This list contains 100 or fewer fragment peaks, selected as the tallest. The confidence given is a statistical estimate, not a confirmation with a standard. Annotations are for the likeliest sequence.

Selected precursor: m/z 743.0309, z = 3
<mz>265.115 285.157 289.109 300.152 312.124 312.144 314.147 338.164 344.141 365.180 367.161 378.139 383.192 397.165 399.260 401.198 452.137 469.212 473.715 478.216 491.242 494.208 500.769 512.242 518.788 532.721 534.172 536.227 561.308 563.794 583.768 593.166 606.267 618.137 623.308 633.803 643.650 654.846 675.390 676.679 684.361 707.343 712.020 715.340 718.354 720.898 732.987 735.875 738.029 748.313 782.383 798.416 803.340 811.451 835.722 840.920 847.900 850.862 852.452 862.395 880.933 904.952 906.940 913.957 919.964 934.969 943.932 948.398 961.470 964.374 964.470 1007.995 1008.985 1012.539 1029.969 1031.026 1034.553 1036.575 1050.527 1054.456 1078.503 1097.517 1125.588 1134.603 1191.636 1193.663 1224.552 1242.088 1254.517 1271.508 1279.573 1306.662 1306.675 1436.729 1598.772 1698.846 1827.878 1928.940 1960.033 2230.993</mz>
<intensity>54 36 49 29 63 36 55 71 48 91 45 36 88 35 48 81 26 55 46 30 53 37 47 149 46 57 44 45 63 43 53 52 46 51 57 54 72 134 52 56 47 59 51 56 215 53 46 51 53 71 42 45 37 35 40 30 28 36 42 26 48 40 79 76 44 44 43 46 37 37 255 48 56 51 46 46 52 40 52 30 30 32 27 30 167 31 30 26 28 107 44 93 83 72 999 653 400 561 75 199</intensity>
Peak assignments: {"300.152": "b3", "383.192": "b4-H2O", "401.198": "b4", "512.242": "b5-H2O", "561.308": "y4", "718.354": "y12^2", "811.451": "y6", "840.920": "y14-NH3^2", "904.952": "y15-H2O^2", "913.957": "y15^2", "964.470": "y16^2", "1134.603": "y9", "1191.636": "y10", "1279.573": "b12", "1306.675": "y11", "1598.772": "y13"}
Peptide candidates:
1. EGITEVYEDGVSHHLC[+57.0215]LLR (prob. 99%)
Mods: carbamidomethylation on C16
Chemical formula: C96H151N27O32S
Error: -1.4 ppm
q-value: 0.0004
Source protein: Myosin light chain kinase, smooth muscle (Mylk, Q6PDN3)
Residues: 446-464
Protein's organism: Mus musculus

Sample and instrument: Species sampled: Mus musculus. Sample details: material: sperm from caudal epididymis; time: 8 weeks old; multiplexed genotypes: Tmem232 knockout and wild type. The digesting enzyme was trypsin. These spectra were measured on timsTOF Pro. Note that fragments of known charge are reported as if singly charged.